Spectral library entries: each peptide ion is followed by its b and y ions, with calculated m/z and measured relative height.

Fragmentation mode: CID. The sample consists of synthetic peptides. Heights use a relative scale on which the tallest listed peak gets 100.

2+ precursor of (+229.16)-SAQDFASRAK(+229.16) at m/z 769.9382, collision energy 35
```text
317.20   7.00% = b1
376.28   15.00% = y1
388.24   8.00% = b2
447.31   12.00% = y2
454.78   38.99% = y6++
512.29   5.00% = y7++
516.30   9.00% = b3
546.79   15.00% = b8++
576.32   2.00% = y8++
582.30   7.00% = b9++
603.41   5.00% = y3
611.84   4.00% = y9++
631.32   100.00% = b4
690.45   12.00% = y4
778.39   4.00% = b5
849.43   5.00% = b6
908.55   89.01% = y6
936.46   3.00% = b7
1023.58   10.00% = y7
1092.56   6.00% = b8
1151.64   5.00% = y8
1163.60   7.00% = b9
1222.67   8.00% = y9
```

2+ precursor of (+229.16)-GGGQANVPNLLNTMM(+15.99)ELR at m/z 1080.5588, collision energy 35
```text
529.29   20.00% = b4
600.33   10.00% = b5
714.37   70.02% = b6
813.44   100.00% = b7
1137.62   10.00% = b10
1250.71   20.00% = b11
1347.68   60.01% = y11
```

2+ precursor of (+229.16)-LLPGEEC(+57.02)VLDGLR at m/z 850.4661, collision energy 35
```text
343.25   29.00% = b1
345.22   37.99% = y3
456.34   41.99% = b2
460.25   2.00% = y4
573.34   2.00% = y5
610.41   1.00% = b4
622.80   4.00% = y11++
672.40   2.00% = y6
679.34   3.00% = y12++
739.46   8.00% = b5
832.43   9.00% = y7
868.50   6.00% = b6
961.48   9.00% = y8
1028.53   4.00% = b7
1090.52   2.00% = y9
1127.60   6.00% = b8
1147.54   7.00% = y10
1240.68   5.00% = b9
1244.59   100.00% = y11
1355.71   56.01% = b10
1357.68   22.00% = y12
1412.73   2.00% = b11
1525.81   3.00% = b12
```

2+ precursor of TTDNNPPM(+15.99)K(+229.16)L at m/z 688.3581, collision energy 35
```text
415.75   46.00% = y5++
432.17   4.00% = b4
472.78   5.00% = y6++
489.36   9.00% = y2
529.80   9.00% = y7++
546.22   30.00% = b5
587.31   12.00% = y8++
622.81   20.00% = b9++
636.40   3.00% = y3
637.83   2.00% = y9++
643.27   7.00% = b6
733.45   24.00% = y4
830.50   100.00% = y5
887.36   3.00% = b8
944.54   9.00% = y6
```

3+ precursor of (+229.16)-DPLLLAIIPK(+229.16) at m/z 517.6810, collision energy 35
```text
293.71   2.47% = y3++
376.28   8.64% = y1
385.77   2.47% = y5++
473.33   100.00% = y2
498.85   35.80% = y7++
586.41   6.17% = y3
603.92   1.23% = y9++
699.50   3.70% = y4
781.50   2.47% = b5
852.54   2.47% = b6
965.62   4.94% = b7
```

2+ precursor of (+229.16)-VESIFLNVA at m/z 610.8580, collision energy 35
```text
563.32   25.00% = y5
658.40   74.98% = b4
805.47   100.00% = b5
918.55   74.98% = b6
1032.59   100.00% = b7
```

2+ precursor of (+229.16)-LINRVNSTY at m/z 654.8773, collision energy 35
```text
283.13   6.25% = y2
343.25   18.75% = b1
363.74   18.75% = b4++
456.34   18.75% = b2
470.30   18.75% = b6++
513.82   25.00% = b7++
564.34   100.00% = b8++
570.38   12.50% = b3
739.37   6.25% = y6
853.42   18.75% = y7
966.50   37.50% = y8
```

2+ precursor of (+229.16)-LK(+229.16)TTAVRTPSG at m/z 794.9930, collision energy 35
```text
260.12   6.00% = y3
343.25   9.00% = b1
344.19   1.00% = y7++
361.17   5.00% = y4
394.72   2.00% = y8++
487.33   24.00% = b5++
517.27   11.00% = y5
536.86   18.01% = b6++
614.91   100.00% = b7++
616.34   13.00% = y6
623.87   28.00% = y10++
665.43   18.99% = b8++
687.38   12.00% = y7
700.51   30.00% = b2
713.96   4.00% = b9++
757.48   23.00% = b10++
788.43   4.00% = y8
801.56   6.00% = b3
889.47   27.00% = y9
902.61   10.00% = b4
973.64   24.00% = b5
1072.71   28.00% = b6
1228.81   4.00% = b7
1246.73   20.00% = y10
1329.86   1.00% = b8
```

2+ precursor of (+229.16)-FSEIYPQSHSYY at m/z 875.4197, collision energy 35
```text
377.24   5.00% = b1
432.18   2.00% = y3
464.27   4.00% = b2
569.24   9.00% = y4
593.31   30.00% = b3
656.27   11.00% = y5
659.84   26.00% = b9++
703.35   100.00% = b10++
706.40   97.02% = b4
784.33   42.99% = y6
869.46   7.00% = b5
881.38   20.00% = y7
966.51   3.00% = b6
1044.44   14.00% = y8
1094.57   38.99% = b7
1157.53   3.00% = y9
1181.60   35.01% = b8
1318.66   5.00% = b9
1373.60   3.00% = y11
```

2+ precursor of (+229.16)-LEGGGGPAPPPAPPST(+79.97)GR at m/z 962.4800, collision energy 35
```text
343.25   4.00% = b1
413.15   1.00% = y3
472.30   11.00% = b2
500.19   2.00% = y4
529.32   4.00% = b3
586.34   8.00% = b4
597.24   7.00% = y5
612.79   1.00% = y12++
643.36   7.00% = b5
669.81   2.00% = y14++
694.29   38.99% = y6
698.32   2.00% = y15++
700.38   13.00% = b6
726.84   2.00% = y16++
765.33   6.00% = y7
791.36   3.00% = y17++
797.44   4.00% = b7
862.38   17.00% = y8
868.47   100.00% = b8
965.53   3.00% = b9
1056.49   41.99% = y10
1062.58   2.00% = b10
1127.52   3.00% = y11
1224.58   5.00% = y12
1230.67   60.01% = b12
1281.60   3.00% = y13
1327.72   1.00% = b13
1338.62   3.00% = y14
1395.64   2.00% = y15
1452.66   6.00% = y16
1511.81   2.00% = b15
1581.71   1.00% = y17
1749.84   2.00% = b17
```